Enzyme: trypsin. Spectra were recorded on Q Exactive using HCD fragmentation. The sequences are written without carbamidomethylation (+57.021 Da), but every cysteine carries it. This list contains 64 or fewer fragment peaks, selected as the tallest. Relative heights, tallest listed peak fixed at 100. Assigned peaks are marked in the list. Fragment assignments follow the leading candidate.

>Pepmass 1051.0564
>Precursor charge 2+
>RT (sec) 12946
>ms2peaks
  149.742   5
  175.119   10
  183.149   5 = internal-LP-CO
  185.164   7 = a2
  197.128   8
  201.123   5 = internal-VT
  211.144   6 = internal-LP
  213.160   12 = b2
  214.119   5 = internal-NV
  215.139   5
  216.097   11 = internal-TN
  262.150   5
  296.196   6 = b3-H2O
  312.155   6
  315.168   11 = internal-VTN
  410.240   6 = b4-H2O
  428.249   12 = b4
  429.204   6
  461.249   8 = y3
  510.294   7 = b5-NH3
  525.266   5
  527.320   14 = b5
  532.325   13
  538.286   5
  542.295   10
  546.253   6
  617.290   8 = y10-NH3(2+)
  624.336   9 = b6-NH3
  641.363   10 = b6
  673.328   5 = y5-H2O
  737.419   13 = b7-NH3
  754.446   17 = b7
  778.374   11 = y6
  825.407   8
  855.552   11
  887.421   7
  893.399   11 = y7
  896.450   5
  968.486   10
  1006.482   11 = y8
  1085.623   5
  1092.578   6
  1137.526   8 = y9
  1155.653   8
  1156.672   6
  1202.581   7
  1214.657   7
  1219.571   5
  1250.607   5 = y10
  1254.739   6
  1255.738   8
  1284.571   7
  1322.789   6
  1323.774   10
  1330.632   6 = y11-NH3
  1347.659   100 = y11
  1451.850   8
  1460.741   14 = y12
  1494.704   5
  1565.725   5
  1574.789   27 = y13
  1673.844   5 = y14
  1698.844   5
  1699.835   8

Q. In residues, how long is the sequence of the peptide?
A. It contains 18 residues.

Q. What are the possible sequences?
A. LVTNVNLPLMLDSTEWQK
Reliability: high

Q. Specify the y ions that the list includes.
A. y3, y6, y7, y8, y9, y10, y11, y12, y13 and y14.

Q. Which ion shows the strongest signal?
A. The identity of the m/z 1347.659 peak is y11: the last 11 residues (PLMLDSTEWQK), charge 1+.

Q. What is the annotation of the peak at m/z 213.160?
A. The signal at m/z 213.160 corresponds to b2, namely the first 2 residues (LV), charge 1+.